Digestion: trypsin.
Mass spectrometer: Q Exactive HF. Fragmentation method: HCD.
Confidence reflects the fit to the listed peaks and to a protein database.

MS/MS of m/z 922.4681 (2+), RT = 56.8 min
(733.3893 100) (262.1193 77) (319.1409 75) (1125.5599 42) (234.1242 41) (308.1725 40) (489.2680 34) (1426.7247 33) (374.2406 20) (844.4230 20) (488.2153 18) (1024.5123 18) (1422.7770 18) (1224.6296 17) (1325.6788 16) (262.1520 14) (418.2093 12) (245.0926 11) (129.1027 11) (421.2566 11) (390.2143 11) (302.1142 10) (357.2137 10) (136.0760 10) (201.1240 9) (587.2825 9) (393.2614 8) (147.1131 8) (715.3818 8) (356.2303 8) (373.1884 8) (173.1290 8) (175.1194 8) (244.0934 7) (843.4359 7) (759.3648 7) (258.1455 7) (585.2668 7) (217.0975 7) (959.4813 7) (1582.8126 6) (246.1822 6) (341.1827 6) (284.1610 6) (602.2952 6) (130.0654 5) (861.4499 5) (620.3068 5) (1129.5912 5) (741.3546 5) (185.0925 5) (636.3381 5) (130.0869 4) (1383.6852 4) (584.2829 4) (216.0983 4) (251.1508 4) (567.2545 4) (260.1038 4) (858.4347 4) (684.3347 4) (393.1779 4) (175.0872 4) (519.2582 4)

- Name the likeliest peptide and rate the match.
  {"NFGVTTVTYQPFDQVK": 0.99}

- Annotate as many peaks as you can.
  129.1027 y1-H2O, 130.0869 y1-NH3, 136.0760 imm. Y, 147.1131 y1, 173.1290 int(VT-CO), 201.1240 int(VT), 216.0983 int(DQ-CO), 234.1242 a2, 244.0934 int(DQ), 245.0926 b2-NH3, 246.1822 y2, 258.1455 int(GVT), 262.1193 b2, 302.1142 b3-NH3, 319.1409 b3, 356.2303 y3-H2O, 357.2137 y3-NH3, 373.1884 int(QPF), 374.2406 y3, 390.2143 a4, 393.1779 int(TYQ), 418.2093 b4, 488.2153 int(QPFD), 489.2680 y4, 519.2582 b5, 587.2825 int(PFDQV), 602.2952 b6-H2O, 620.3068 b6, 636.3381 y5, 715.3818 y6-H2O, 733.3893 y6, 843.4359 y7-H2O, 844.4230 y7-NH3, 861.4499 y7, 1024.5123 y8, 1125.5599 y9, 1224.6296 y10, 1325.6788 y11, 1426.7247 y12, 1582.8126 y14

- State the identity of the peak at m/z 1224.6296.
  Peak at m/z 1224.6296, assigned y10: the last 10 residues (VTYQPFDQVK), charge 1+.

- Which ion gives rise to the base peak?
  m/z 733.3893 is assigned as y6, that is, the last 6 residues (PFDQVK), charge 1+.

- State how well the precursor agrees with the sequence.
  With a calculated m/z of 922.4649, the error comes to +3.5 ppm.